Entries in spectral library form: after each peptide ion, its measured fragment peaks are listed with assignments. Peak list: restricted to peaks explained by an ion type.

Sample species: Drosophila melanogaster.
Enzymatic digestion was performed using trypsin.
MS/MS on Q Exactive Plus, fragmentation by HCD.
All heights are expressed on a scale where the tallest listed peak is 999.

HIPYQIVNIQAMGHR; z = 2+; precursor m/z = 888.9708
m/z=136.076 h=96 assignment=imm. Y
m/z=175.119 h=249 assignment=y1
m/z=223.155 h=764 assignment=a2
m/z=251.150 h=624 assignment=b2
m/z=389.182 h=73 assignment=PYQ internal
m/z=699.335 h=44 assignment=y6
m/z=763.898 h=224 assignment=y13(2+)
m/z=926.460 h=86 assignment=y8
m/z=1025.532 h=92 assignment=y9
m/z=1138.615 h=50 assignment=y10
m/z=1266.678 h=40 assignment=y11
m/z=1526.791 h=999 assignment=y13
Conf.: very strong

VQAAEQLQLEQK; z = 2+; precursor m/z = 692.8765
m/z=102.055 h=500 assignment=imm. E
m/z=129.103 h=464 assignment=y1-H2O
m/z=130.086 h=198 assignment=y1-NH3
m/z=147.113 h=334 assignment=y1
m/z=200.140 h=103 assignment=a2
m/z=211.108 h=311 assignment=b2-NH3
m/z=228.134 h=985 assignment=b2
m/z=299.172 h=304 assignment=b3
m/z=404.215 h=153 assignment=y3
m/z=517.299 h=218 assignment=y4
m/z=634.337 h=108 assignment=y11-H2O(2+)
m/z=645.360 h=153 assignment=y5
m/z=758.442 h=168 assignment=y6
m/z=886.501 h=199 assignment=y7
m/z=1015.542 h=296 assignment=y8
m/z=1086.582 h=386 assignment=y9
m/z=1157.618 h=999 assignment=y10
Conf.: very strong

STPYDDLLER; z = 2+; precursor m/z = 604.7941
m/z=84.045 h=64 assignment=imm. E-H2O
m/z=86.097 h=415 assignment=imm. L/I
m/z=102.056 h=53 assignment=imm. E
m/z=136.076 h=146 assignment=imm. Y
m/z=161.092 h=164 assignment=a2
m/z=175.119 h=142 assignment=y1
m/z=189.087 h=168 assignment=b2
m/z=233.129 h=162 assignment=PY-CO internal
m/z=261.123 h=104 assignment=PY internal
m/z=304.162 h=28 assignment=y2
m/z=376.151 h=55 assignment=PYD internal
m/z=417.245 h=39 assignment=y3
m/z=491.178 h=36 assignment=PYDD internal
m/z=501.748 h=29 assignment=y8-H2O(2+)
m/z=510.754 h=999 assignment=y8(2+)
m/z=530.330 h=82 assignment=y4
m/z=595.789 h=72 assignment=p-H2O(2+)
m/z=645.352 h=74 assignment=y5
m/z=760.384 h=262 assignment=y6
m/z=923.444 h=239 assignment=y7
m/z=1020.499 h=318 assignment=y8
Conf.: very strong

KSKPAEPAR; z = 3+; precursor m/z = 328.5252
m/z=70.066 h=751 assignment=imm. P
m/z=84.045 h=90 assignment=imm. E-H2O
m/z=84.081 h=999 assignment=imm. K-NH3
m/z=102.055 h=77 assignment=imm. E
m/z=112.087 h=83 assignment=imm. R-NH3
m/z=172.108 h=148 assignment=y3(2+)
m/z=175.119 h=261 assignment=y1
m/z=216.134 h=62 assignment=b2
m/z=246.156 h=60 assignment=y2
m/z=320.675 h=88 assignment=y6(2+)
m/z=322.850 h=287 assignment=p-NH3(3+)
m/z=343.209 h=312 assignment=y3
m/z=472.251 h=56 assignment=y4
m/z=640.341 h=92 assignment=y6
Conf.: very strong